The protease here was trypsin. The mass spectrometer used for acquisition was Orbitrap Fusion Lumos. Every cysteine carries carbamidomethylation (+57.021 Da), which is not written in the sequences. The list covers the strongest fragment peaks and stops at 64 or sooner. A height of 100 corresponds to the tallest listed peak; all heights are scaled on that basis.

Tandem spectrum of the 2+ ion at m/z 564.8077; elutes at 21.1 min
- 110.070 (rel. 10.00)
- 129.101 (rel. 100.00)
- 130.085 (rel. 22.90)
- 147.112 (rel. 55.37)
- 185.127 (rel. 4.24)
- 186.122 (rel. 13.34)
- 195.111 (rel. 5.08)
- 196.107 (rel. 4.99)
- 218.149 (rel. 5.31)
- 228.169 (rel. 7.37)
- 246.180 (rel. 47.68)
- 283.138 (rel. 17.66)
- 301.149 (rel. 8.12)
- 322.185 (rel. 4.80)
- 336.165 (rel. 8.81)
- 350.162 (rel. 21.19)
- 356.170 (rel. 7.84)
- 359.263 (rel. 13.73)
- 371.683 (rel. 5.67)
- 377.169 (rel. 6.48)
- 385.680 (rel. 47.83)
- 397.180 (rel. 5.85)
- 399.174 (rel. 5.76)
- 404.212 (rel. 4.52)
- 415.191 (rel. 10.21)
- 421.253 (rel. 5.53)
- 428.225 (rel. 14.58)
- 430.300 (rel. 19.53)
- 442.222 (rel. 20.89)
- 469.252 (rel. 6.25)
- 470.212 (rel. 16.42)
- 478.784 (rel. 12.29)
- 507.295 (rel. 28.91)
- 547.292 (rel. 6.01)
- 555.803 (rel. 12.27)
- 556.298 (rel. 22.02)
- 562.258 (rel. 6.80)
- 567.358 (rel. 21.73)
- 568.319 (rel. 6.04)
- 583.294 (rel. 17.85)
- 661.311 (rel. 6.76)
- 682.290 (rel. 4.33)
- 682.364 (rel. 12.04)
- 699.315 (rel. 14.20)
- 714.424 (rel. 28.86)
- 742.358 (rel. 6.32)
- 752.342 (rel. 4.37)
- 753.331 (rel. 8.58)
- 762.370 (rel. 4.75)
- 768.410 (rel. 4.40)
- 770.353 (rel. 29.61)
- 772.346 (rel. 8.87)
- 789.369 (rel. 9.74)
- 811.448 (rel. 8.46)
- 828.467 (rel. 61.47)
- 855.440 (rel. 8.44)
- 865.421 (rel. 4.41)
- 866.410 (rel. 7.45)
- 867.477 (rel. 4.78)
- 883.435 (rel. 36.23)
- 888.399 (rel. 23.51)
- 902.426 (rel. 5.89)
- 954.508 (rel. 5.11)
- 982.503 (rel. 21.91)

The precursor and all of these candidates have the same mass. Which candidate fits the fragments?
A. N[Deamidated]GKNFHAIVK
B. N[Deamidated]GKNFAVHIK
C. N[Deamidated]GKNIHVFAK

A; N[Deamidated]GKNFHAIVK. Number of matched b and y ions: 19 for A, 10 for B and 9 for C.

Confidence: confident, 99%
Assigned peaks: 147.112: y1; 246.180: y2; 359.263: y3; 430.300: y4; 567.358: y5; 714.424: y6; 828.467: y7; 478.784: y8^2+; 507.295: y9^2+; 301.149: b3; 415.191: b4; 562.258: b5; 699.315: b6; 350.162: b6^2+; 770.353: b7; 385.680: b7^2+; 883.435: b8; 442.222: b8^2+; 982.503: b9; 129.101: y1-18; 130.085: y1-17; 228.169: y2-18; 811.448: y7-17; 283.138: b3-18; 397.180: b4-18; 682.290: b6-17; 752.342: b7-18; 753.331: b7-17; 377.169: b7-17^2+; 865.421: b8-18; 866.410: b8-17; 742.358: a7; 855.440: a8; 954.508: a9; 555.803: precursor-18^2+; 556.298: precursor-17^2+; 185.127: internal AI; 186.122: internal GK; 322.185: internal HAI; 356.170: internal FHA; 399.174: internal NFH; 421.253: internal HAIV; 469.252: internal FHAI; 470.212: internal NFHA; 110.070: immonium H